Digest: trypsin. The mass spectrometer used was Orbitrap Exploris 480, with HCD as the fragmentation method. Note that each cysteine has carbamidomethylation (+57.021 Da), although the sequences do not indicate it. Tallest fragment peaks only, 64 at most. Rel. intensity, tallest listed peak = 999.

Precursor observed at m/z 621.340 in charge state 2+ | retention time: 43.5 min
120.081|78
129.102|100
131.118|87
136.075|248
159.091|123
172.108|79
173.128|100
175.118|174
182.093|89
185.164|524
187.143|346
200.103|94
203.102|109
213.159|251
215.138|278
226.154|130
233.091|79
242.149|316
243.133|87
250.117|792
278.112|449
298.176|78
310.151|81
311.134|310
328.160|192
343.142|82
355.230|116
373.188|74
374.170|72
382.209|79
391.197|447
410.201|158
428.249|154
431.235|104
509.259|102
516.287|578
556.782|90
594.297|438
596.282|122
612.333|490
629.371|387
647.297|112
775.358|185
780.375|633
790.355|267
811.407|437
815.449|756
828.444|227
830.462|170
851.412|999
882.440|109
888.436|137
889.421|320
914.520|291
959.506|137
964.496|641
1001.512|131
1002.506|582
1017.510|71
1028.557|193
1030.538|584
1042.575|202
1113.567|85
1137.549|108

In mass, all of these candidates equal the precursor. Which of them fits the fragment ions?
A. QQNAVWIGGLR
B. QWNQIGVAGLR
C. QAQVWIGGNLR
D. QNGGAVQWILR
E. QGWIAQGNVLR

(C)
The b and y ions that match come to 1 for A, 1 for B, 8 for C, 1 for D and 1 for E.

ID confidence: 0.99
Peak annotations:
m/z 159.091: imm W
m/z 172.108: a2
m/z 175.118: y1
m/z 182.093: b2-H2O
m/z 200.103: b2
m/z 310.151: b3-H2O
m/z 311.134: b3-NH3
m/z 328.160: b3
m/z 410.201: b4-NH3
m/z 516.287: y5
m/z 596.282: b5-NH3
m/z 612.333: prec-H2O++
m/z 629.371: y6
m/z 815.449: y7
m/z 914.520: y8
m/z 1042.575: y9